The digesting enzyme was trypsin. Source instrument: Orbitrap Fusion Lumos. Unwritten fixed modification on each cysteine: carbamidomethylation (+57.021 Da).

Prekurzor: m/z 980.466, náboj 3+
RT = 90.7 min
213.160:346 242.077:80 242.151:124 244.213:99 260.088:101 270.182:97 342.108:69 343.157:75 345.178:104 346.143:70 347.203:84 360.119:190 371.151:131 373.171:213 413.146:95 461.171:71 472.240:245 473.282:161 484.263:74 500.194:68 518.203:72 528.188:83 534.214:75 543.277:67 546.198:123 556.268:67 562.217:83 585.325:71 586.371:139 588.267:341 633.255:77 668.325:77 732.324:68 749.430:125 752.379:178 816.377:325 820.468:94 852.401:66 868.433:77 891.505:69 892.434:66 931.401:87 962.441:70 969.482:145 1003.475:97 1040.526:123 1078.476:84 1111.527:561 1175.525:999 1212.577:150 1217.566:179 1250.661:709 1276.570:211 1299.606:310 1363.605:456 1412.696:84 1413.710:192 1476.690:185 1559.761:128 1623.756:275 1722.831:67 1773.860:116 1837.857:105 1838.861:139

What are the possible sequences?
* VIGSDIATDMVDVFLSTPFDGM[Oxidation]QHTAR, probability 0.99

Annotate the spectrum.
b2 (213.160) | internal GSD-18 (242.077) | internal GSD (260.088) | b3 (270.182) | internal DMV (346.143) | y3 (347.203) | internal IGSD (373.171) | internal DMVD (461.171) | b5 (472.240) | y4 (484.263) | y10-64^2 (556.268) | b6 (585.325) | y10^2 (588.267) | y7-64 (752.379) | y7 (816.377) | y8 (931.401) | b10 (1003.475) | y9 (1078.476) | y10-64 (1111.527) | y10 (1175.525) | y11-64 (1212.577) | b12 (1217.566) | y11 (1276.570) | y12-64 (1299.606) | y12 (1363.605) | y13-64 (1412.696) | y13 (1476.690) | y14-64 (1559.761) | y14 (1623.756) | y15 (1722.831) | y16-64 (1773.860) | y16 (1837.857) | y16 13C (1838.861)

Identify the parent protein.
Ribose 5-phosphate isomerase, putative (EHI_176150, C4MB22), residues 109 to 135.

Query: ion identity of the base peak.
That's y10 at m/z 1175.525, in other words the last 10 residues (PFDGMQHTAR), charge 1+.

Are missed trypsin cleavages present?
There are none.

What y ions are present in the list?
y3, y4, y7, y8, y9, y10, y11, y12, y13, y14, y15 and y16.